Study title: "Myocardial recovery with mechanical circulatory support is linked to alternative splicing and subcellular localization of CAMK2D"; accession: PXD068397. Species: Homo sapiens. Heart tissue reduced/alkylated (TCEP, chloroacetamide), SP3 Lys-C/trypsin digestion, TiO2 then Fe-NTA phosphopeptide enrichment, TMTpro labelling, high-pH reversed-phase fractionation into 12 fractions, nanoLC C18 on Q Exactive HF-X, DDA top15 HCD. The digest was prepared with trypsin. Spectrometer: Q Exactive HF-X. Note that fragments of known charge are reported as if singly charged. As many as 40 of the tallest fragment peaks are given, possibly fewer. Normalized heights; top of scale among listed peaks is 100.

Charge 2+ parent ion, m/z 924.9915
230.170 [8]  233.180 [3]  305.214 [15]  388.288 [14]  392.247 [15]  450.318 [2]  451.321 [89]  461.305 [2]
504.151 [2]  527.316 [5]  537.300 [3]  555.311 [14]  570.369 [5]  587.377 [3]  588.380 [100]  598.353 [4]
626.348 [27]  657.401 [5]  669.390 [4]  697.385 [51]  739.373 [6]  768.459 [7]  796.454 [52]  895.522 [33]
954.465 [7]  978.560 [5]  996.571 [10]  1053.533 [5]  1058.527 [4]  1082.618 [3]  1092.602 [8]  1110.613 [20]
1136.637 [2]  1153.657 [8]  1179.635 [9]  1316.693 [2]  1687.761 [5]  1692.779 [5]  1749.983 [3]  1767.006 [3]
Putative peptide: (+304.21)-SYAAVVTNC(+47.98)HK(+304.21) [probable]
Modifications: a TMTpro tag on the N-terminus, trioxidation on C9 and a TMTpro tag on K11; Elemental formula: C67[13C]14H131N17[15N]4O25S; Calculated mass: 1847.9697 Da; Matched intensity: 86%; Cleavages seen: 10 of 10; Source protein: Titin (TTN, Q8WZ42); Residues: 24006-24016; Measured neutral mass: 1847.968 Da; Order taken from the database: none
Labelled peaks: 305.21 = cleaved tag; 392.25 = b1; 451.32 = y1; 504.15 = TNC(+47.98)H internal; 527.32 = a2; 537.30 = b2-H2O; 555.31 = b2; 570.37 = y2-H2O; 588.38 = y2; 598.35 = a3; 626.35 = b3; 669.39 = a4; 697.39 = b4; 739.37 = y3; 768.46 = a5; 796.45 = b5; 895.52 = b6; 954.47 = y5; 978.56 = b7-H2O; 996.57 = b7; 1053.53 = y6; 1082.62 = a8; 1092.60 = b8-H2O; 1110.61 = b8